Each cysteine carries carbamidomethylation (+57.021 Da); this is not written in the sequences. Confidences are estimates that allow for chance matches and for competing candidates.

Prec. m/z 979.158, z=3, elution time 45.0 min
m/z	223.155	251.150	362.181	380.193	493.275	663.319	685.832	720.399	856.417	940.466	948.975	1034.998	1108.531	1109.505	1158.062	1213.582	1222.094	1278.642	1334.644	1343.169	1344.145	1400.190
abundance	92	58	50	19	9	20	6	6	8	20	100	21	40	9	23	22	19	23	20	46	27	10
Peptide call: HIEIQVFGDGKGNAVHLGERDCSLQR, probable
Modifications: only the fixed ones
Chemical formula: C124H199N41O40S
Monoisotopic mass: 2934.4519 Da
Protein: Biotin carboxylase (HYPDE_27668, N0B2L1)
Precursor neutral mass: 2934.452 Da
Fragment annotation: {"223.155": "a2+", "251.150": "b2+", "362.181": "b3-H2O+", "380.193": "b3+", "493.275": "b4+", "663.319": "y5+", "685.832": "y11++", "720.399": "b6+", "856.417": "y15++", "940.466": "y17-NH3++", "948.975": "y17++", "1034.998": "y19++", "1108.531": "y20++", "1158.062": "y21++", "1213.582": "y22-NH3++", "1222.094": "y22++", "1278.642": "y23++", "1334.644": "y24-NH3++", "1343.169": "y24++"}

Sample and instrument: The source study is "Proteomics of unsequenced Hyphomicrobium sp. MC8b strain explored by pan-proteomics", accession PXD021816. The specimen is from Hyphomicrobium sp. MC8b. Sample details: strain: MC8b; material: cells; medium: mineral minimal medium; time: exponential phase; genome: PRJEB40967. The proteins had been digested by trypsin. Instrument | Q Exactive HF.